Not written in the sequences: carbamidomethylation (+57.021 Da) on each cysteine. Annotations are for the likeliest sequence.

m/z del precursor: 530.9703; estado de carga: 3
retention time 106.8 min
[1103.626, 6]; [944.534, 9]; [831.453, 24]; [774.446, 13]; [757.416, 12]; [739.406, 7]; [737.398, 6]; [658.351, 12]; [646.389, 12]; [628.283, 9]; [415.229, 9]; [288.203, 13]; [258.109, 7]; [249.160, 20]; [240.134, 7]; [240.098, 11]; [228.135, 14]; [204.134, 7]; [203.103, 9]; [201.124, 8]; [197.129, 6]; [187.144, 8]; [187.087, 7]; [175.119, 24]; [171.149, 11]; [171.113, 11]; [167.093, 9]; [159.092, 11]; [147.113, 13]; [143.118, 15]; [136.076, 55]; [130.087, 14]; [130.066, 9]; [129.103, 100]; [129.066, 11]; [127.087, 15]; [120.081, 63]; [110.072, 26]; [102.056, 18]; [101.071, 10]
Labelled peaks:
147.113  y1 +K
204.134  y2 +G
415.229  y5 +GPG
658.351  y7 +KD
757.416  y8 +V
1103.626  y11 +AFK
739.406  y15^2+
171.113  b2 +IG
228.135  b3 +G
129.103  y1-H2O
130.087  y1-NH3
143.118  a2
120.081  immonium F
Top candidate: IGGIFAFKVKDGPGGK
Reliability: very strong
Mods: none
Theoretical neutral mass: 1589.8930 Da
Precursor mass error: -2.4 ppm
Matched intensity: 44%
Protein match: Sterol carrier protein 2 (SCP2, P22307)
Stretches of unproven order: I4-F5, A6-K8, K10-D11, G12-G14

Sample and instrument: Sample: Homo sapiens. Conditions of this sample: material: peripheral blood mononuclear cells; treatment: inflammatory stimulation; extract: cytoplasmic protein fraction; method: Q Exactive, shotgun LC-MS/MS. Peptides were produced with trypsin as the protease. Peptides were fragmented with HCD.